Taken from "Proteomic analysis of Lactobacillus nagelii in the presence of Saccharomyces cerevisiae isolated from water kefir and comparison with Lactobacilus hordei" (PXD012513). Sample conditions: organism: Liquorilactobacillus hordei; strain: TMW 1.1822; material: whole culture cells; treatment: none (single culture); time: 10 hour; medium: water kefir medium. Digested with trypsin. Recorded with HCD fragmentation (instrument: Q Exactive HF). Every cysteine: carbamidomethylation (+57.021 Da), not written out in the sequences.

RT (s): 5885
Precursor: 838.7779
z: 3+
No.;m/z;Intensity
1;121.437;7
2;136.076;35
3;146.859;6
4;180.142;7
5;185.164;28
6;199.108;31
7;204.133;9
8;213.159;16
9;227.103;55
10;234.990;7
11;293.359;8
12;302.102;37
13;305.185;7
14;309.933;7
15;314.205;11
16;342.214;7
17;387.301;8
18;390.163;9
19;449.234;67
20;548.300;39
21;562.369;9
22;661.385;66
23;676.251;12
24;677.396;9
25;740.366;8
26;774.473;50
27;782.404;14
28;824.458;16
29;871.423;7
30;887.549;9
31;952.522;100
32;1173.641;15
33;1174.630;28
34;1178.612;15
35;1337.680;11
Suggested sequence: LVIVHDFQPEYGNDLILVGSTGK (0.99)
Modifications: none
Molecular formula: C115H180N28O35
Error: -1.9 ppm
Backbone bonds with an ion: 14 of 22
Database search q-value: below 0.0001
Residues whose order the peaks leave open: L1-V2, I3-H5, P9-E10, G12-D14, G19-S20, G22-K23
What each peak is: immonium Y (136.08), a2 (185.16), int. PE-CO (199.11), y2 (204.13), b2 (213.16), int. PE (227.10), y3 (305.19), int. PEY (390.16), y5 (449.23), y6 (548.30), b5 (562.37), y7 (661.39), int. PEYGND (676.25), b6 (677.40), y8 (774.47), b7 (824.46), y9 (887.55), b8 (952.52), y12 (1173.64), b10 (1178.61)